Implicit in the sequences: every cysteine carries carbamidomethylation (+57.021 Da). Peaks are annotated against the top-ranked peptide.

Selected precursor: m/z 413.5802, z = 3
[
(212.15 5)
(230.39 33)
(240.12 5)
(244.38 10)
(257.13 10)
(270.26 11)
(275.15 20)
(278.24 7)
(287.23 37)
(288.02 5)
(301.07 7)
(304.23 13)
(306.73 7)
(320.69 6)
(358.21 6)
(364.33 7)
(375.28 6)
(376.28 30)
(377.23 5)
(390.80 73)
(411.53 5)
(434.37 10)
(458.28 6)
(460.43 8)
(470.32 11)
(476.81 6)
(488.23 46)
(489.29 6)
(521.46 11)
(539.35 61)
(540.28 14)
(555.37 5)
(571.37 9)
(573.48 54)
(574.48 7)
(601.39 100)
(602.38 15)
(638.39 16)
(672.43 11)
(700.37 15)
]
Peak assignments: 257.13 = y2-H2O, 270.26 = y4^2+, 275.15 = y2, 304.23 = b2, 358.21 = y3-H2O, 376.28 = y3, 377.23 = y3 isotope, 470.32 = b4-H2O, 488.23 = b4, 489.29 = b4 isotope, 539.35 = y4, 540.28 = y4 isotope, 601.39 = b5, 602.38 = b5 isotope, 638.39 = y5, 700.37 = b6
Putative peptide: FRPSLVYTKK
Reliability: near certain, 99%
Modifications: none
Explained intensity: 53%
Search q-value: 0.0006
From protein: Probable 4-aminobutyrate aminotransferase, mitochondrial (gta-1, Q21217)
Residues: 458-467
Neutral mass: 1237.719 Da
Order not shown by the fragments: F1-R2, P3-S4

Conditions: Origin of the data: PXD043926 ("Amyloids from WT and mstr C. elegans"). The origin of the sample is Caenorhabditis elegans. Recorded for this sample: strain: N2; genotype: wild type; material: whole worms; time: young adult; extract: amyloid enrichment (water-recovered, NaCl-precipitated insoluble fraction). Digestion was done with trypsin. The instrument in this experiment was Orbitrap Fusion Lumos; ions were fragmented by HCD. Fragment tolerance: 0.5 m/z.